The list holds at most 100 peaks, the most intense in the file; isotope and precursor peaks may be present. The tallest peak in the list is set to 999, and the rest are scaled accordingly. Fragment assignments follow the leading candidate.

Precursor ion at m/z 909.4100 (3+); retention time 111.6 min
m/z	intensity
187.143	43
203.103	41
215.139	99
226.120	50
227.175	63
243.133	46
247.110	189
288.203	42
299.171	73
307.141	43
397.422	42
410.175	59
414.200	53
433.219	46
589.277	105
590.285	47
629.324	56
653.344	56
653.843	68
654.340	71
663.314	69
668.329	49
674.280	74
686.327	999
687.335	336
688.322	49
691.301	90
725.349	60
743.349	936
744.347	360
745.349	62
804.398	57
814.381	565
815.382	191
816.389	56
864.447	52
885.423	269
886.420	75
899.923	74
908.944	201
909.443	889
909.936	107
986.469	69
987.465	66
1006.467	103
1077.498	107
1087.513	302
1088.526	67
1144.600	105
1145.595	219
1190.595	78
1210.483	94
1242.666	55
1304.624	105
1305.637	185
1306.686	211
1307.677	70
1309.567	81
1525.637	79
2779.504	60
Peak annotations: 187.14 [int(IT-CO)]; 203.10 [int(TT)]; 215.14 [int(IT)]; 226.12 [int(AGP)]; 243.13 [int(EI)]; 299.17 [b3]; 307.14 [y2]; 414.20 [b4]; 589.28 [y5]; 590.29 [y5 iso1]; 674.28 [b7-NH3]; 686.33 [y6]; 687.34 [y6 iso1]; 691.30 [b7]; 743.35 [y7]; 744.35 [y7 iso1]; 745.35 [y7 iso2]; 814.38 [y8]; 815.38 [y8 iso1]; 816.39 [y8 iso2]; 885.42 [y9]; 886.42 [y9 iso1]; 986.47 [y10]; 987.47 [y10 iso1]; 1087.51 [y11]; 1210.48 [b12]; 1309.57 [b13]; 1525.64 [b15]
Candidate sequences:
1. ALNDGGYGPYSDVSEITTAAGPPGQC(cam)K with an M+1 precursor 90%
Monoisotopic mass: 2724.2337 Da; Explained intensity: 59%; Backbone bonds with an ion: 14 of 26; Species: Homo sapiens; Residues whose order the peaks leave open: A1-N3, G5-Y7, G8-D12, S14-E15, P23-Q25, C26-K27

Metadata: Taxon: Homo sapiens. Experimental condition: material: cultured cells; medium: RPMI 1640 with 10% fetal calf serum. Digestion was done with trypsin. Precursor fragmentation: HCD.